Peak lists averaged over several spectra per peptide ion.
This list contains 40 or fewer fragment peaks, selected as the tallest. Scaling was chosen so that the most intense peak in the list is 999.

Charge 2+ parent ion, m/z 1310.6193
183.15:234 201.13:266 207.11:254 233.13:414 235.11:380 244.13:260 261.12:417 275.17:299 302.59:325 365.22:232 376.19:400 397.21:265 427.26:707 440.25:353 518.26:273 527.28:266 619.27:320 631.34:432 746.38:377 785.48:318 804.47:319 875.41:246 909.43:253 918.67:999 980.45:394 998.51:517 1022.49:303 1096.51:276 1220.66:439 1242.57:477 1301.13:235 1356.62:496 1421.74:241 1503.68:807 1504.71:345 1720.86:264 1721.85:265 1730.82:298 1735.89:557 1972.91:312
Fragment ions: y3+ +AGK = 275.17, y5+ +NE = 518.26, y6+ +L = 631.34, y7+ +D = 746.38, y8+ +E = 875.41, y9+ +F = 1022.49, y11+ +GY = 1242.57, y12+ +N = 1356.62, y13+ +F = 1503.68, y15+ +NI = 1730.82, y17+ +NQ = 1972.91, b2+ +AY = 235.11, a2+ = 207.11
Peptide: AYVTGGVNQNIFNGYFEDLNEAGK [99%]
Molecular formula: C117H170N30O39
Calculated mass: 2619.2241 Da
Protein: N-acetylneuraminate epimerase (nanM, P39371)

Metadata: The sample was taken from Escherichia coli. Fragmentation by HCD.